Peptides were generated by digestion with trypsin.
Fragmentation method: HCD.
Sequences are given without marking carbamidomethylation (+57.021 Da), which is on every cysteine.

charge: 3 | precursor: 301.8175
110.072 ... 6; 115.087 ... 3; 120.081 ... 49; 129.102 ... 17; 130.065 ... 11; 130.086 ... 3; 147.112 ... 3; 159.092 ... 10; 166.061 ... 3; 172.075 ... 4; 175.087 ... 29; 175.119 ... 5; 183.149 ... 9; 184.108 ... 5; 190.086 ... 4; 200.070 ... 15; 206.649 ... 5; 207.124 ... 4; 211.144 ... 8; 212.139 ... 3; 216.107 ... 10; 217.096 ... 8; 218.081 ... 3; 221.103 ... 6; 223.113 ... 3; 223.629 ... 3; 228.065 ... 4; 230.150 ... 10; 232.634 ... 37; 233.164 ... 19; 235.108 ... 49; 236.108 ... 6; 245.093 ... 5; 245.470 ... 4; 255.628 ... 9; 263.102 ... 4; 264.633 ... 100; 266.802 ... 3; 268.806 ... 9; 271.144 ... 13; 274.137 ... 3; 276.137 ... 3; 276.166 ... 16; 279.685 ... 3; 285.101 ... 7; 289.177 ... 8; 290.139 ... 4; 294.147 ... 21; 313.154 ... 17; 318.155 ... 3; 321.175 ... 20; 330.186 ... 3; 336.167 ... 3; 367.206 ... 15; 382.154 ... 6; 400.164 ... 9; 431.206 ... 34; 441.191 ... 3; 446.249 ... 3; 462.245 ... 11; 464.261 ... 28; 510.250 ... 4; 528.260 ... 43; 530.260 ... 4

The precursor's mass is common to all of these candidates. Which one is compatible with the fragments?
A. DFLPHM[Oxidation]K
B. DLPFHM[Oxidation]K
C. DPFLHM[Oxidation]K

DFLPHM[Oxidation]K, labeled A. Series b and y, matched ions: 8 for A, 4 for B and 4 for C.

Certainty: very strong, 99%
Peaks accounted for:
- 110.072: H immonium
- 120.081: F immonium
- 129.102: y1-H2O
- 130.086: y1-NH3
- 147.112: y1
- 183.149: int LP-CO
- 184.108: y3-CH4SO++
- 211.144: int LP
- 216.107: y3++
- 230.150: y2-CH4SO
- 232.634: y4-CH4SO++
- 235.108: a2
- 245.093: b2-H2O
- 263.102: b2
- 264.633: y4++
- 276.137: y2-H2O
- 285.101: int HM[Oxidation]
- 289.177: y5-CH4SO++
- 294.147: y2
- 321.175: y5++
- 367.206: y3-CH4SO
- 382.154: int PHM[Oxidation]
- 431.206: y3
- 464.261: y4-CH4SO
- 510.250: y4-H2O
- 528.260: y4